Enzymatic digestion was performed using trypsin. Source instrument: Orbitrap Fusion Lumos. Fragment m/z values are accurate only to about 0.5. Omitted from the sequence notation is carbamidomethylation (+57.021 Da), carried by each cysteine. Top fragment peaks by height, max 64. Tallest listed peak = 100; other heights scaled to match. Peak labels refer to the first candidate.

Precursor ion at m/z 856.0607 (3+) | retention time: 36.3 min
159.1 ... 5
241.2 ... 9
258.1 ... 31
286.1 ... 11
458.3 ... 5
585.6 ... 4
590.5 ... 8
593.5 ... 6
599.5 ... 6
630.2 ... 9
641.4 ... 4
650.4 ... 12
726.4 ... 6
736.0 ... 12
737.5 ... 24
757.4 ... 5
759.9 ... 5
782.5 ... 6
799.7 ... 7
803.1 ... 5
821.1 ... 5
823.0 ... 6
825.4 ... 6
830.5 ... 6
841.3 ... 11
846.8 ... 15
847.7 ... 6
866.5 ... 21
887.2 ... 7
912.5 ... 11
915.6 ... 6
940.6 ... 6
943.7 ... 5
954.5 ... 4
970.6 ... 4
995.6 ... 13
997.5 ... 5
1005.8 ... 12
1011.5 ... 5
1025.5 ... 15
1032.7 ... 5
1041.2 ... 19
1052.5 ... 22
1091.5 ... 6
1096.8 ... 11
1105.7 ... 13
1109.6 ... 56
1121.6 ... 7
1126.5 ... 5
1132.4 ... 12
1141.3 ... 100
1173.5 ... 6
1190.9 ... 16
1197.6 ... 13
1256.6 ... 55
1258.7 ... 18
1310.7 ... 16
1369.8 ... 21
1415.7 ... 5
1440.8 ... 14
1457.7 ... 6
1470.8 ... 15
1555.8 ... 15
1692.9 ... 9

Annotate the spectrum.
y5 = 593.5, y6 = 650.4, y7 = 737.5, y8 = 866.5, y9 = 995.6, y10 = 1052.5, y11 = 1109.6, y12 = 1256.6, y13 = 1369.8, y14 = 1440.8, y15 = 1555.8, y16 = 1692.9, y16 2+ = 846.8, y19 2+ = 1005.8, y20 2+ = 1041.2, y21 2+ = 1105.7, y22 2+ = 1141.3, y23 2+ = 1190.9, b2 = 286.1, b9 = 1011.5, b10 = 1126.5, b11 = 1197.6, b11 2+ = 599.5, b12 = 1310.7, b13 = 1457.7, b17 2+ = 915.6, y11-H2O = 1091.5, y21-H2O 2+ = 1096.8, a2 = 258.1, a4 = 458.3

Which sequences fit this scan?
WVAEAMGEHDALFGGEESGGFTLR
Assignment confidence: very strong

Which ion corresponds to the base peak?
The peak at m/z 1141.3 is assigned to y22 2+, which represents the last 22 residues (AEAMGEHDALFGGEESGGFTLR), charge 2+.